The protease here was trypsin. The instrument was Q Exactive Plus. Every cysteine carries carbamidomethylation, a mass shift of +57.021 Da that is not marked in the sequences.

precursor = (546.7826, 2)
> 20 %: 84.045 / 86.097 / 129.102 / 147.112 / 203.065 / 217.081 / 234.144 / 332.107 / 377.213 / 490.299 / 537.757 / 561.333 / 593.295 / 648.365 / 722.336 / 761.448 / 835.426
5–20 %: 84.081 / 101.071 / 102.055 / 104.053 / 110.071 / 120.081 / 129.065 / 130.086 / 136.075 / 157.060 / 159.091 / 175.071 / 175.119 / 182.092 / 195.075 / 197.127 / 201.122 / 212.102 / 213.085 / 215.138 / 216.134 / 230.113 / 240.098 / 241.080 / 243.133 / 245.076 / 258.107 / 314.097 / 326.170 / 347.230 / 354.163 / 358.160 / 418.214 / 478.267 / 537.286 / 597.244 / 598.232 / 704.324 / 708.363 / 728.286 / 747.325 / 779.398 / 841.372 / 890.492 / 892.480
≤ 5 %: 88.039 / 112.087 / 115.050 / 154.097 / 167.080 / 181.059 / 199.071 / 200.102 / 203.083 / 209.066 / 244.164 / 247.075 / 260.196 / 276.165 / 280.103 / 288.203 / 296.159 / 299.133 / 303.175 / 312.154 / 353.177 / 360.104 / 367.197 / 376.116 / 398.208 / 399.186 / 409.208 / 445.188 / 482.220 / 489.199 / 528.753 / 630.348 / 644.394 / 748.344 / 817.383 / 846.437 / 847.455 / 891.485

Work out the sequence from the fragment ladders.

The precursor has m/z 546.7826 and charge 2+, which gives a neutral mass of 1091.551 Da.

y ions: C-terminus first, starting mass water plus a proton (19.018):
y1 175.119: +156.101 = R
y2 276.165: +101.046 = T
y3 377.213: +101.048 = T
y4 490.299: +113.086 = L/I
y5 561.333: +71.034 = A
y6 648.365: +87.032 = S
y7 761.448: +113.083 = L/I
y8 890.492: +129.044 = E
Delta mass, final y ion to intact peptide (MH+): 202.07 = possibly A + M, or D + S (order not shown)

b series from the N-terminal end, starting value H+ (1.007):
b2 203.065: +202.058 = possibly A + M, or D + S (order not shown)
b3 332.107: +129.042 = E
b4 445.188: +113.081 = L/I
b ion 817.383: +372.195 = a gap, not read here
Remaining mass between the last b ion and MH+ - H2O: 257.16 = possibly R + T (order not shown)

Partial sequence: <202.058>ELSALTTR. Any L could be I.

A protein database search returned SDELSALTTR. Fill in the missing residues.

202.058 Da is SD, whose residues add up to 202.059.
Peptide mass: 1091.546 Da (calculated).

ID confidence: high
What each peak is: imm. E-18 (84.045), imm. L/I (86.097), imm. D (88.039), imm. E (102.055), imm. R-17 (112.087), a2 (175.071), y1 (175.119), b2 (203.065), y2 (276.165), b3-18 (314.097), b3 (332.107), internal DEL (358.160), y3 (377.213), b4 (445.188), y4 (490.299), y5 (561.333), y6-18 (630.348), y6 (648.365), y7 (761.448), b8 (817.383), y8 (890.492)